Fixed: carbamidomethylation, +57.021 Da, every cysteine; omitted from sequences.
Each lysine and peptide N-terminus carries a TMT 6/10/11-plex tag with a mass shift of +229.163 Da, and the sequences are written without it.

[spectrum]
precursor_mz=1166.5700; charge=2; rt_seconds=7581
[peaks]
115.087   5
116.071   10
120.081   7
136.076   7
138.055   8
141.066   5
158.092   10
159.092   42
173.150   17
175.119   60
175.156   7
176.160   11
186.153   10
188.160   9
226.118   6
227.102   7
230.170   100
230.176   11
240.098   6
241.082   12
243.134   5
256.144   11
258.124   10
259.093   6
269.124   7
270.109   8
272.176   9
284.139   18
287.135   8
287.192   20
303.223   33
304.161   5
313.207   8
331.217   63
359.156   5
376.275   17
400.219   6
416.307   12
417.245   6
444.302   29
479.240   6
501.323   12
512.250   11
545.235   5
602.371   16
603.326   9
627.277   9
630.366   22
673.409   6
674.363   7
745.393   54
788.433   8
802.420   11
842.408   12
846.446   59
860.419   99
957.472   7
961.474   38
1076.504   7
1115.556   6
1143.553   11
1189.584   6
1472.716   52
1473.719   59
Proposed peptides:
* TLGEDDPWLDDTAAWIER, 95%
Chemical formula: C101[13C]4H155N24[15N]O35; Calculated monoisotopic mass: 2331.1222 Da; Precursor error: +1.4 ppm; Intensity explained: 79%; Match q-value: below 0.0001; Measured neutral mass: 2331.125 Da; Residues whose order the peaks leave open: T12-A13
Fragment assignments:
y1-17	158.092
imm W	159.092
y1	175.119
intact tag	230.170
int(IE)	243.134
int(PW-28)	256.144
int(AW)	258.124
int(PW)	284.139
y2-17	287.135
a1	303.223
y2	304.161
b1	331.217
int(DTAA)	359.156
y3-17	400.219
a2	416.307
y3	417.245
b2	444.302
b3	501.323
int(DPWL)	512.250
a4	602.371
y4	603.326
int(PWLDD)	627.277
b4	630.366
y5	674.363
b5	745.393
b6-18	842.408
y7	846.446
b6	860.419
b7	957.472
y8	961.474
y9	1076.504
a8	1115.556
b8	1143.553
y10	1189.584
y12	1472.716
y12 isotope	1473.719

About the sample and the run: The sample was taken from Homo sapiens. The sample: run type: fraction series; material: cells; fraction: 2. enzyme=trypsin. Mass spectrometer: Q Exactive HF. Fragmentation method: HCD.